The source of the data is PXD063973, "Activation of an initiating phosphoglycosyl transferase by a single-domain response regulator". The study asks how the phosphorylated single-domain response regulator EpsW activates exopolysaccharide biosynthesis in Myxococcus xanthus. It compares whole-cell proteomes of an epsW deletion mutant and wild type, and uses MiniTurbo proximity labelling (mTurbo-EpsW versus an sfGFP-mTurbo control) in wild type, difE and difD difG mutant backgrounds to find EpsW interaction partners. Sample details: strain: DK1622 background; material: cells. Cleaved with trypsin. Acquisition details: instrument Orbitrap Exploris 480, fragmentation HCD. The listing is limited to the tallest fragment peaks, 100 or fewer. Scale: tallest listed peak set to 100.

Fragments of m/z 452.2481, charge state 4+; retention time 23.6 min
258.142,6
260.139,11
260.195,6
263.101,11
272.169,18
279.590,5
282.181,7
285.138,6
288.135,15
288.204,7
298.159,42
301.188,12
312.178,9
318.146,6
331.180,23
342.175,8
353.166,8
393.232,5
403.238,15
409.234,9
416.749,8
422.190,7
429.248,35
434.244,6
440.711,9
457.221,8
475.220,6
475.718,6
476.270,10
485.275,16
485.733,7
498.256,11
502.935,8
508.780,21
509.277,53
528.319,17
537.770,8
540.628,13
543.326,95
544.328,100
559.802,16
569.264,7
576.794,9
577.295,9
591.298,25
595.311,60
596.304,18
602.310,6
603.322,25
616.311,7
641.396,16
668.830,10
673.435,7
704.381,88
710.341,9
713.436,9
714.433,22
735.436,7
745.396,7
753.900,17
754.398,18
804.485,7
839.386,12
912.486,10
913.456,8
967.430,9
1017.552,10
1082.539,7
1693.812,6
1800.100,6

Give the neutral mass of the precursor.
M = (m/z − 1.00728) × 4 = 1804.963 Da.

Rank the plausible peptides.
VSLGLKQIQEDPWHR
Confidence: high, 99%

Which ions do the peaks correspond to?
b3-H2O = 282.181, y4++ = 298.159, y2 = 312.178, y7-H2O++ = 475.220, y7-NH3++ = 475.718, y3 = 498.256, y12+++ = 502.935, y13+++ = 540.628, y4 = 595.311, y10++ = 668.830, y5 = 710.341, y12++ = 753.900, y12++ M+1 = 754.398, y6 = 839.386, y7 = 967.430